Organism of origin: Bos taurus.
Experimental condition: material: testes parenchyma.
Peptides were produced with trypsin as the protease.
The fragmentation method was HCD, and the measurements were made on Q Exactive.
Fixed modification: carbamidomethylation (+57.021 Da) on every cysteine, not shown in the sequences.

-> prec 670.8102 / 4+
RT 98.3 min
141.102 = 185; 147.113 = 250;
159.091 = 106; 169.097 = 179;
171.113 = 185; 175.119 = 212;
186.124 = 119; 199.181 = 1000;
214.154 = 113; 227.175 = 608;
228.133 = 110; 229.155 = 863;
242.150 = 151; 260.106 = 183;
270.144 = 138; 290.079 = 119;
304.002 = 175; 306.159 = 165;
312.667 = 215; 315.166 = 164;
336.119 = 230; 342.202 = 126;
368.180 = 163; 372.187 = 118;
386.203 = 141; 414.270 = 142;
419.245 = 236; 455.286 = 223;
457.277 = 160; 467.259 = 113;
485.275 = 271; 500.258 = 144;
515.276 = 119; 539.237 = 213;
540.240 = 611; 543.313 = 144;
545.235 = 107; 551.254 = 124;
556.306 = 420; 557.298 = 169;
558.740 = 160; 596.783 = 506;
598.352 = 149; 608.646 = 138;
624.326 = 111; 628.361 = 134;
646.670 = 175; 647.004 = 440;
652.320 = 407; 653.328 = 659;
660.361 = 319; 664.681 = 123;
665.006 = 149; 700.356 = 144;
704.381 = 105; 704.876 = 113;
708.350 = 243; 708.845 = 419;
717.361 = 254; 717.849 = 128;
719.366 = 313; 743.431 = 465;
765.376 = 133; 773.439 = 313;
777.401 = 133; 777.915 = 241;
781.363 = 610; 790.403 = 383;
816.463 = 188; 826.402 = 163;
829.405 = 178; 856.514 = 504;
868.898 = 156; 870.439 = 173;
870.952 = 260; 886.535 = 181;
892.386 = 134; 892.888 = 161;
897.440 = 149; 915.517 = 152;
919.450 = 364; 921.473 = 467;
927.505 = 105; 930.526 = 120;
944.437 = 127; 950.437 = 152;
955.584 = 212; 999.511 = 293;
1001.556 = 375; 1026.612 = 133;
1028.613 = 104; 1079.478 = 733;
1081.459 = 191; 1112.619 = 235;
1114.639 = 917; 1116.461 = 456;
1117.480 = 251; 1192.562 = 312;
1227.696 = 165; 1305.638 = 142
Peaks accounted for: 1079.478 y8, 653.328 y10 2+, 540.240 y8 2+, 781.363 b7, 596.783 y9 2+, 1116.461 b10, 556.306 y4, 708.845 y11-NH3 2+, 652.320 b6, 790.403 y6, 919.450 y7, 719.366 y5, 1192.562 y9, 717.361 y11 2+, 708.350 y11-H2O 2+, 419.245 y3, 336.119 internal YGD, 539.237 b5, 175.119 y1, 306.159 y2, 368.180 b3, 558.740 b10 2+, 868.898 y14 2+, 950.437 y15 2+, 1305.638 y10, 270.144 y4-NH3 2+, 944.437 b8, 624.326 a6
Interpretation: MVHNGIEYGDMQLICEAYHLMR - 0.99
Modifications: only the fixed ones; Chemical formula: C115H178N32O34S4; Error: +1.9 ppm; Backbone bonds with an ion: 17 of 21; Stretches of unproven order: M1-H3, N4-G5, G9-D10
Probably mixed in: LGGSAVISLEGKPL (2+, m/z 670.89): 171.113 b2, 228.133 b3, 229.155 y2, 315.166 b4, 386.203 b5, 414.270 y4, 485.275 b6, 543.313 y5, 598.352 b7, 743.431 y7, 856.514 y8, 955.584 y9, 1227.696 y13